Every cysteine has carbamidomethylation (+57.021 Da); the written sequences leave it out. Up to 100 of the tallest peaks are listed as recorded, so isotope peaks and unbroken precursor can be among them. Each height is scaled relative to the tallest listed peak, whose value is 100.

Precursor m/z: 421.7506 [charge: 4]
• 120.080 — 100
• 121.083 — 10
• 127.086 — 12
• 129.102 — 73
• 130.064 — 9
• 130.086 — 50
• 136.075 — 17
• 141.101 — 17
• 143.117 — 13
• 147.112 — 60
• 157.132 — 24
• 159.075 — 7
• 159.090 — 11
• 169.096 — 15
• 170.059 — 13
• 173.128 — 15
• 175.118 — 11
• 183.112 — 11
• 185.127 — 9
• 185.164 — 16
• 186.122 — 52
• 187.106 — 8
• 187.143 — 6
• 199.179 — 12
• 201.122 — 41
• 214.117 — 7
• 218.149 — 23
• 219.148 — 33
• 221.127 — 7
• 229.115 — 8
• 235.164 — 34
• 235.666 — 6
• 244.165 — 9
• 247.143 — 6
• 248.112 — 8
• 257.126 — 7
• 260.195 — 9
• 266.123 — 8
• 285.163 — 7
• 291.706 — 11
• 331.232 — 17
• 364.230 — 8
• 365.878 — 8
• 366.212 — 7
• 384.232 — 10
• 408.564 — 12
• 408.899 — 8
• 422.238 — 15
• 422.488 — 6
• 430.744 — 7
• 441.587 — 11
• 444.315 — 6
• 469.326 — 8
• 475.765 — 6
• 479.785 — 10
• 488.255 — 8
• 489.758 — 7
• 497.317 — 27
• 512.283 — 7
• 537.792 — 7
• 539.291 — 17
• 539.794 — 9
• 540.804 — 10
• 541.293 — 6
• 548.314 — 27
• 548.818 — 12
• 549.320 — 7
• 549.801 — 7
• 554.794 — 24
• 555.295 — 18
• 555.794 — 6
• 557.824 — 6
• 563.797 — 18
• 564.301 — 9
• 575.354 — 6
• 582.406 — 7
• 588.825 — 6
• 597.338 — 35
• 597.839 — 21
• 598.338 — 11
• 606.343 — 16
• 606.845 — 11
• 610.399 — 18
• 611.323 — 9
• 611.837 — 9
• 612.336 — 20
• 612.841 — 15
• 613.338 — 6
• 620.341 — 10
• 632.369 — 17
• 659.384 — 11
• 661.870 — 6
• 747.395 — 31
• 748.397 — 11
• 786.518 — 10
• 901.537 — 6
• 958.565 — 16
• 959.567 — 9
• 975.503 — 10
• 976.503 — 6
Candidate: AGRVILVDIN(+0.98)SERLK
Confidence in the match: 99%
PTMs: deamidation on N10
Molecular formula: C73H130N22O23
Theoretical neutral mass: 1682.9679 Da
Bonds covered: 10 of 14
Stretches of unproven order: A1-R3, S11-R13
Marked peaks: 129.102 [y1-H2O] | 130.086 [y1-NH3] | 147.112 [y1] | 260.195 [y2] | 285.163 [b3] | 384.232 [b4] | 430.744 [y7²⁺] | 488.255 [y8²⁺] | 497.317 [b5] | 537.792 [y9²⁺] | 582.406 [a6] | 610.399 [b6] | 632.369 [y5] | 747.395 [y6] | 748.397 [y6 M+1] | 975.503 [y8] | 976.503 [y8 M+1]

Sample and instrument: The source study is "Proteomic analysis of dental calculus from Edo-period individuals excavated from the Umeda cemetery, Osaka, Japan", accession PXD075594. Enzymatic digestion was performed using trypsin. The instrument was Q Exactive Plus, and the fragmentation method was HCD.